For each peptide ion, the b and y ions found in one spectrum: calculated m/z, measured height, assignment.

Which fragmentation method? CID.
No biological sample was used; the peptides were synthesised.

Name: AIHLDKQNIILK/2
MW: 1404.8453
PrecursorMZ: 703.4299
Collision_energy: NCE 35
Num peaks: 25
260.197 136 y2
322.187 324 b3
373.281 107 y3
435.271 102 b4
460.751 44 b8^2
486.298 46 y8^2
486.365 46 y4
517.293 114 b9^2
542.840 26 y9^2
550.298 267 b5
573.835 351 b10^2
600.408 80 y5
611.369 999 y10^2
630.377 258 b11^2
678.393 87 b6
728.466 118 y6
806.452 63 b7
856.561 280 y7
920.495 64 b8
971.588 397 y8
1033.579 298 b9
1084.672 347 y9
1146.663 274 b10
1221.731 46 y10
1259.747 101 b11

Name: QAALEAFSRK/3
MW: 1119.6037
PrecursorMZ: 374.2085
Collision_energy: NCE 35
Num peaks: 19
147.113 34 y1
152.111 3 y2^2
195.627 23 y3^2
200.103 33 b2
269.161 68 y4^2
271.140 8 b3
303.214 11 y2
304.679 844 y5^2
384.224 4 b4
390.246 48 y3
425.743 487 y7^2
461.261 999 y8^2
487.756 22 b9^2
496.780 151 y9^2
513.267 49 b5
537.314 44 y4
584.304 9 b6
608.352 14 y5
731.372 2 b7

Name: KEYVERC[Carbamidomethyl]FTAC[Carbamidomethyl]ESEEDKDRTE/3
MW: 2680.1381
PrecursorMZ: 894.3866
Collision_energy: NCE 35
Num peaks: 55
249.108 12 y2
258.145 34 b2
324.669 47 y5^2
325.163 22 b5^2
382.183 44 y6^2
403.214 36 b6^2
405.209 406 y3
421.208 45 b3
483.229 21 b7^2
511.225 43 y8^2
520.236 257 y4
520.277 257 b4
554.741 173 y9^2
556.763 66 b8^2
607.287 131 b9^2
619.263 46 y10^2
642.806 148 b10^2
648.331 948 y5
649.319 240 b5
699.278 213 y11^2
722.821 234 b11^2
734.796 222 y12^2
763.358 522 y6
785.320 352 y13^2
787.342 390 b12^2
805.420 161 b6
830.858 487 b13^2
938.870 144 y15^2
959.901 211 b15^2
965.451 81 b7
1016.920 215 y16^2
1017.414 885 b16^2
1021.443 288 y8
1081.442 180 y17^2
1081.462 180 b17^2
1108.475 541 y9
1112.519 112 b8
1130.976 452 y18^2
1138.975 556 b18^2
1212.508 999 y19^2
1213.567 337 b9
1217.026 37 b19^2
1237.518 231 y10
1267.550 243 b20^2
1277.029 587 y20^2
1284.604 166 b10
1397.549 175 y11
1444.635 35 b11
1468.586 107 y12
1569.633 36 y13
1573.677 111 b12
1660.709 36 b13
1716.702 3 y14
1789.752 10 b14
1918.795 6 b15

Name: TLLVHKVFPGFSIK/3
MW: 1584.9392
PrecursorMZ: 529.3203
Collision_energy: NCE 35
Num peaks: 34
215.139 113 b2
260.197 1 y2
276.163 1 y5^2
282.679 1 b5^2
324.689 86 y6^2
328.223 43 b3
347.229 9 y3
396.261 49 b7^2
398.224 38 y7^2
427.292 15 b4
447.758 9 y8^2
469.795 142 b8^2
494.297 5 y4
511.805 28 y9^2
518.321 12 b9^2
551.319 20 y5
564.350 9 b5
580.335 184 y10^2
629.869 134 y11^2
648.372 213 y6
686.411 999 y12^2
692.445 16 b6
720.424 19 b13^2
742.953 29 y13^2
791.514 19 b7
795.440 66 y7
894.508 38 y8
938.582 25 b8
1022.603 17 y9
1035.635 1 b9
1092.656 1 b10
1159.662 1 y10
1258.731 1 y11
1326.757 1 b12

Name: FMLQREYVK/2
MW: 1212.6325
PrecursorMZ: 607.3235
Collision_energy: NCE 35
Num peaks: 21
246.181 78 y2
279.116 139 b2
338.684 9 b5^2
392.200 28 b3
403.205 30 b6^2
409.245 210 y3
411.727 18 y6^2
468.269 311 y7^2
484.737 67 b7^2
520.259 123 b4
533.789 245 y8^2
534.271 245 b8^2
538.287 56 y4
676.360 85 b5
694.388 142 y5
805.403 360 b6
822.447 187 y6
935.531 358 y7
968.466 483 b7
1066.571 34 y8
1067.534 999 b8

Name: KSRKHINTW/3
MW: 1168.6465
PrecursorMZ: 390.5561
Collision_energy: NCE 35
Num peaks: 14
205.097 630 y1
216.134 29 b2
250.669 35 b4^2
306.145 160 y2
319.198 115 b5^2
375.740 999 b6^2
399.716 33 y6^2
420.188 46 y3
432.762 244 b7^2
483.286 983 b8^2
521.283 379 y8^2
533.272 21 y4
670.331 15 y5
750.473 11 b6

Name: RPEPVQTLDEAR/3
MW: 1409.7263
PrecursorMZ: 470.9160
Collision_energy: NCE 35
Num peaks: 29
175.119 67 y1
188.103 17 y3^2
192.106 2 b3^2
240.632 22 b4^2
245.616 22 y4^2
246.156 81 y2
254.161 109 b2
290.166 54 b5^2
302.158 78 y5^2
352.682 79 y6^2
354.195 426 b6^2
375.199 72 y3
383.204 83 b3
404.719 164 b7^2
416.712 151 y7^2
461.261 999 b8^2
480.257 62 b4
490.226 645 y4
518.775 244 b9^2
579.293 230 y10^2
579.325 230 b5
583.296 69 b10^2
603.310 187 y5
618.815 87 b11^2
704.357 310 y6
707.383 79 b6
808.431 49 b7
832.416 31 y7
1028.537 1 y9

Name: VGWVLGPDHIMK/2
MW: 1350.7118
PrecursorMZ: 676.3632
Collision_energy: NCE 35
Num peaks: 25
278.153 25 y2
343.176 241 b3
391.237 29 y3
399.202 17 y7^2
442.245 141 b4
481.248 8 b9^2
505.279 15 y9^2
528.296 88 y4
555.329 200 b5
598.318 149 y10^2
603.310 70 b11^2
612.350 157 b6
626.829 110 y11^2
643.323 10 y5
709.403 3 b7
740.376 302 y6
797.397 999 y7
824.430 22 b8
910.482 635 y8
961.489 55 b9
1009.550 209 y9
1074.573 85 b10
1195.629 3 y10
1205.614 94 b11
1252.651 1 y11

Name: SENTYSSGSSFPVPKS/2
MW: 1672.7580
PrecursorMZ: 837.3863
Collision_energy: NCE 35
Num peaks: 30
331.125 573 b3
331.198 573 y3
430.266 16 y4
432.173 28 b4
453.240 5 y9^2
527.319 454 y5
540.272 2 y11^2
595.236 59 b5
672.328 1 y13^2
674.387 163 y6
682.268 20 b6
729.349 62 y14^2
761.419 82 y7
769.300 25 b7
784.865 35 b15^2
826.321 13 b8
848.451 55 y8
905.473 145 y9
913.353 31 b9
992.505 135 y10
1000.385 49 b10
1079.537 429 y11
1147.454 222 b11
1242.600 107 y12
1244.507 17 b12
1343.575 999 b13
1343.648 999 y13
1440.628 20 b14
1457.691 13 y14
1568.723 1 b15